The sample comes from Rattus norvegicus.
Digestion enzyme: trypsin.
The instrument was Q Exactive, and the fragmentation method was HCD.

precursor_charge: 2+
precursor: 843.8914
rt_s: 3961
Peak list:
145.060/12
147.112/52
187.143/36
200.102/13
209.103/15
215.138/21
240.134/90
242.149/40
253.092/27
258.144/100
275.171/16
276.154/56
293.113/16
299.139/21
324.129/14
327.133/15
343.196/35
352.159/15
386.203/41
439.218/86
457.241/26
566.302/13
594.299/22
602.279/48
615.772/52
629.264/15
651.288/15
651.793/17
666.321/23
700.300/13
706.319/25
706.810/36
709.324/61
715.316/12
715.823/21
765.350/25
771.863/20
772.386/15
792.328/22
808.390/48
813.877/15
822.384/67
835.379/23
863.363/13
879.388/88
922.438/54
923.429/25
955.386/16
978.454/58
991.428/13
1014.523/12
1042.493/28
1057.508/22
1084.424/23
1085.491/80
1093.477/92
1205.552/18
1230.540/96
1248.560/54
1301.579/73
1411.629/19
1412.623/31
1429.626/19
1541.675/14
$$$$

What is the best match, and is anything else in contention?
(+43.01)-TIQAHDVGGYYYEK - fairly confident, 90%

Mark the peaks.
{"b1": 145.060, "y1": 147.112, "internal-QA": 200.102, "internal-AH": 209.103, "b2-H2O": 240.134, "internal-IQ": 242.149, "internal-HD": 253.092, "b2": 258.144, "y2": 276.154, "internal-YE": 293.113, "internal-YY-CO": 299.139, "internal-AHD": 324.129, "internal-YY": 327.133, "internal-HDV": 352.159, "b3": 386.203, "y3": 439.218, "b4": 457.241, "a5": 566.302, "b5": 594.299, "y4": 602.279, "y10^2+": 615.772, "y11^2+": 651.288, "y11^2+ isotope": 651.793, "b12^2+": 706.319, "y12-NH3^2+": 706.810, "b6": 709.324, "y12^2+": 715.316, "y12^2+ isotope": 715.823, "y5": 765.350, "y13^2+": 771.863, "b7": 808.390, "p-NH3^2+": 835.379, "y7": 879.388, "b9": 922.438, "y8": 978.454, "a10": 1057.508, "b10": 1085.491, "y9": 1093.477, "y10": 1230.540, "b11": 1248.560, "y11": 1301.579, "b12": 1411.629, "y12-NH3": 1412.623, "y12": 1429.626}

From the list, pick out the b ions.
b1, b2, b3, b4, b5, b6, b7, b9, b10, b11 and b12.

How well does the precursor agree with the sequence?
Calculated m/z: 843.8916; error: -0.2 ppm.